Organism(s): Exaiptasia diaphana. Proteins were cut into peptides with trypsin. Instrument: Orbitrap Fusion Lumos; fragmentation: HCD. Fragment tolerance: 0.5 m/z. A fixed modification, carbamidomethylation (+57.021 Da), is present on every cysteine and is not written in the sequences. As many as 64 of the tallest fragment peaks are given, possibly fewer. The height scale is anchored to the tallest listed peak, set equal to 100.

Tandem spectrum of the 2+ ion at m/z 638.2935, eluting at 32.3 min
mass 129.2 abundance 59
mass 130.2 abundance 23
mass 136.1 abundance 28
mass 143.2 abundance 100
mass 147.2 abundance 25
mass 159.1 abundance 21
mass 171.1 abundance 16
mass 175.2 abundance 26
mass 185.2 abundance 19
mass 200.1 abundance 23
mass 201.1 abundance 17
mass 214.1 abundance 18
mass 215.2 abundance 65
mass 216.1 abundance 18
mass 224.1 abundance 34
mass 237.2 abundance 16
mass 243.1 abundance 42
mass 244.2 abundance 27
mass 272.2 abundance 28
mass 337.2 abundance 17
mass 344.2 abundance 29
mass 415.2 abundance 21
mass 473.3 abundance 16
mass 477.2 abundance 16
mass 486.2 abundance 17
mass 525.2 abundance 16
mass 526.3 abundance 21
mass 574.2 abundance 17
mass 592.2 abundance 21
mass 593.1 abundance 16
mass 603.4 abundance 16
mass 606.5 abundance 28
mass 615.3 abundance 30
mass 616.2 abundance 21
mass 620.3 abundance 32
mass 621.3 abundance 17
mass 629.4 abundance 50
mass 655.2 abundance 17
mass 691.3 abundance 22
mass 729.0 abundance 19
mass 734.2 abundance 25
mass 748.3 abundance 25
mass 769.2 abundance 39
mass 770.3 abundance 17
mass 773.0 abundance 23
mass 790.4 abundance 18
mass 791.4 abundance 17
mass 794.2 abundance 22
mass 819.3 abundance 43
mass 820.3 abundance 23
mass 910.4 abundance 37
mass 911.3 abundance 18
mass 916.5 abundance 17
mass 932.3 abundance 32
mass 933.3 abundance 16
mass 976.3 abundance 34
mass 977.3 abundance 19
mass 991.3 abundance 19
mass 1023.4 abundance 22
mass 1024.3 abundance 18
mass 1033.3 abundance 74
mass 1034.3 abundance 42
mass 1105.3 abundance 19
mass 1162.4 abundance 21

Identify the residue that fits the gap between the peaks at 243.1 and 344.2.
A residue mass of 101.0, that of threonine (T), matches the observed gap of 101.1.

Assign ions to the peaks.
147.2 y1 +K, 526.3 y4 +TYD, 655.2 y5 +E, 769.2 y6 +N, 932.3 y7 +Y, 1033.3 y8 +T, 1162.4 y9 +E, 243.1 b2 +LE, 344.2 b3 +T, 215.2 a2, 629.4 prec-H2O^2, 136.1 immonium Y, 770.3 y6+i, 933.3 y7+i, 1034.3 y8+i

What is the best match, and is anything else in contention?
LETYNETYDK, 0.99

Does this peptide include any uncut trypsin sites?
There are none.

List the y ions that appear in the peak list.
y1, y4, y5, y6, y7, y8 and y9.